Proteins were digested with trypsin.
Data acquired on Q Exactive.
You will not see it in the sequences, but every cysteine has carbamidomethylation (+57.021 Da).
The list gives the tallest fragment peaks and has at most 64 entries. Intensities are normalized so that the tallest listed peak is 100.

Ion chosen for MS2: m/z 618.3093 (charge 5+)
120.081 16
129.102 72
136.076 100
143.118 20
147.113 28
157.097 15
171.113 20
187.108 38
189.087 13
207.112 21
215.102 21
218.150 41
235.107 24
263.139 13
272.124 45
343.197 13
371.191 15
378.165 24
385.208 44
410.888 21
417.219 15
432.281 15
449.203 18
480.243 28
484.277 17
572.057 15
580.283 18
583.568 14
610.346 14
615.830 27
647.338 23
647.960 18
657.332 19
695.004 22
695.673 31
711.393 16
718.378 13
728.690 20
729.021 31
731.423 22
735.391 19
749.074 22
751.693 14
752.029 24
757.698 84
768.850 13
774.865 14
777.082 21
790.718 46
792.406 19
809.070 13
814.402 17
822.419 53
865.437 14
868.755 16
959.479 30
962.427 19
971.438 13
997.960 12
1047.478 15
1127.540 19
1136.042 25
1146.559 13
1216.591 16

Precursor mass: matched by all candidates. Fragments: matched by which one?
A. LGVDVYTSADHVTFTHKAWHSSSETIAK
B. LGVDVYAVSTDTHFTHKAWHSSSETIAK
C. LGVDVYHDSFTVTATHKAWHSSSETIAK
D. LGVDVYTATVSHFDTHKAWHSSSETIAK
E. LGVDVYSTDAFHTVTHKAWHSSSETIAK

The answer is B, LGVDVYAVSTDTHFTHKAWHSSSETIAK.

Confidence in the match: 99%
Matched peaks:
Imm-Y	136.076
y20^3	757.698
y1-18	129.102
y8	822.419
y21^3	790.718
int(GVD)	272.124
b4	385.208
y2	218.150
int(VS)	187.108
y19^3 isotope	729.021
y9	959.479
y9^2	480.243
y1	147.113
y20^2	1136.042
int(YA)	235.107
int(DVY)	378.165
b6	647.338
y18^3	695.004
int(VD)	215.102
int(YA-28)	207.112
b2	171.113
a2	143.118
y19^3	728.690
y7	735.391
y10-18	1127.540
int(DVYA)	449.203
y22^3	814.402
b5	484.277
y11	1216.591
Imm-F	120.081
y23^3	868.755
int(GVDV)	371.191
y4	432.281
int(GV)	157.097
y15^2	865.437
int(ST)	189.087
int(VY)	263.139
b7	718.378